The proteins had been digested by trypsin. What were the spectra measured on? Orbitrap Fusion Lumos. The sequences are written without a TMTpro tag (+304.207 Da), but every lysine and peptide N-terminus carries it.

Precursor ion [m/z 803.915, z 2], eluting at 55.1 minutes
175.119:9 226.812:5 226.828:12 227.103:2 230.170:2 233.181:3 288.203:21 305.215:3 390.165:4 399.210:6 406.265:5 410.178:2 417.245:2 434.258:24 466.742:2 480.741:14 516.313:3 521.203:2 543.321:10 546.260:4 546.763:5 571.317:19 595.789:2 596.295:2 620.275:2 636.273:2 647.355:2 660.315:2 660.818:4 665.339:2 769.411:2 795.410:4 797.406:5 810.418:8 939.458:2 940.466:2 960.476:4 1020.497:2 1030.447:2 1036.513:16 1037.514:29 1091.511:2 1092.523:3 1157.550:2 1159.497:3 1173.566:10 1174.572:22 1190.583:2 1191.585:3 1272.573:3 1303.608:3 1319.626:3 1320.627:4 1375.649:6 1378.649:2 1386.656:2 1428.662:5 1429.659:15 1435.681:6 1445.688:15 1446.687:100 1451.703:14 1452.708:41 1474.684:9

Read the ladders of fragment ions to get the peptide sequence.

For the precursor at m/z 803.915 in charge state 2+, the neutral mass is 1605.815 Da.

y series read C-terminus first; origin at water plus a proton (19.018):
y1 175.119: +156.101 = R
y2 288.203: +113.084 = L/I
y3 417.245: +129.042 = E
y4 516.313: +99.068 = V
y5 647.355: +131.042 = M
y6 810.418: +163.063 = Y
y7 939.458: +129.040 = E
y8 1036.513: +97.055 = P
y9 1173.566: +137.053 = H
From the final y ion to the full peptide (MH+): 433.26 = E with the terminal +304.21

b ions in order from the N-terminus, measured from a proton (1.007):
b1 434.258: +433.251 = E with the terminal +304.21
b2 571.317: +137.059 = H
b4 797.406: +226.089 = maybe E + P; order not shown
b5 960.476: +163.070 = Y
b6 1091.511: +131.035 = M
b7 1190.583: +99.072 = V
b8 1319.626: +129.043 = E
MH+ - H2O - last b ion: 269.19 = maybe L/I + R; order not shown

Sequence matched: EHPEYMVELR (theoretical mass 1605.815 Da). Telling L from I takes more than these masses.

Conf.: 99%
Ion assignments:
ion	m/z
y1	175.119
y2	288.203
cleaved tag	305.215
internal PEY	390.165
a1	406.265
y3	417.245
b1	434.258
b5^2	480.741
y4	516.313
internal PEYM	521.203
a2	543.321
b6^2	546.260
b6^2 M+1	546.763
b2	571.317
b7^2	595.789
b7^2 M+1	596.295
internal PEYMV	620.275
y5	647.355
b8^2	660.315
a4	769.411
b4	797.406
y6	810.418
y7	939.458
y7 M+1	940.466
b5	960.476
y8	1036.513
b6	1091.511
y9	1173.566
b7	1190.583
b7 M+1	1191.585
b8	1319.626
b8 M+1	1320.627